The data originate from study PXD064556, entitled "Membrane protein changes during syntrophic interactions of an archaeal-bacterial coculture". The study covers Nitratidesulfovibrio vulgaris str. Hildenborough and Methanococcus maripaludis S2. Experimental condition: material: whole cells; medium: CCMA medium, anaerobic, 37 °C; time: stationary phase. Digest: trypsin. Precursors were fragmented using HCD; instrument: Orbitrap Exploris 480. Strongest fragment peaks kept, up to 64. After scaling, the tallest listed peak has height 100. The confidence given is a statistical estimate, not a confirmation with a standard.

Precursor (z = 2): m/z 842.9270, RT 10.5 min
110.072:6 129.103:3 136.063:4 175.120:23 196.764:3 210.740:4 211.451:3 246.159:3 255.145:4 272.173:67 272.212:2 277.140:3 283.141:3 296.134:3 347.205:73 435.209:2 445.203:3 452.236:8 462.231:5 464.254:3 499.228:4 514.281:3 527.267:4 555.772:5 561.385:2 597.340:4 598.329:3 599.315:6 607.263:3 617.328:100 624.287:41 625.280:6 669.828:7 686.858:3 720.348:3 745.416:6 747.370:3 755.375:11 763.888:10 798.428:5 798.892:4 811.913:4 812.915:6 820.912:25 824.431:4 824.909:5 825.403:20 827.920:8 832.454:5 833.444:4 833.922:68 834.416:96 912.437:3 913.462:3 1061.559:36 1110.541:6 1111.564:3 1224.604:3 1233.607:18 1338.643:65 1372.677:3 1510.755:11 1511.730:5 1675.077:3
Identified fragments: 110.072 -> imm. H | 175.120 -> y1+ | 246.159 -> y2+ | 296.134 -> b3+ | 347.205 -> y3+ | 435.209 -> b4-NH3+ | 445.203 -> y4-NH3+ | 452.236 -> b4+ | 462.231 -> y4+ | 499.228 -> b10++ | 555.772 -> b11++ | 607.263 -> b6-NH3+ | 624.287 -> b6+ | 669.828 -> b13++ | 720.348 -> b14++ | 745.416 -> y7+ | 755.375 -> y14-NH3++ | 763.888 -> y14++ | 798.892 -> y15-NH3++ | 832.454 -> y8+ | 833.922 -> p-H2O++ | 834.416 -> p-NH3++ | 1061.559 -> y10+ | 1110.541 -> b11+ | 1233.607 -> y12+ | 1338.643 -> b13+ | 1372.677 -> y13-NH3+ | 1510.755 -> b15+
ID: ASHRGDTQSGLIDTAR
Confidence: confident
Formula: C67H113N25O26; Mass error: +6.3 ppm; Intensity explained: 62%; Bond coverage: 12 of 15; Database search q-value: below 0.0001; Source protein: DUF2188 domain-containing protein (DVU_1704, Q72BD2); Position in protein: 26-41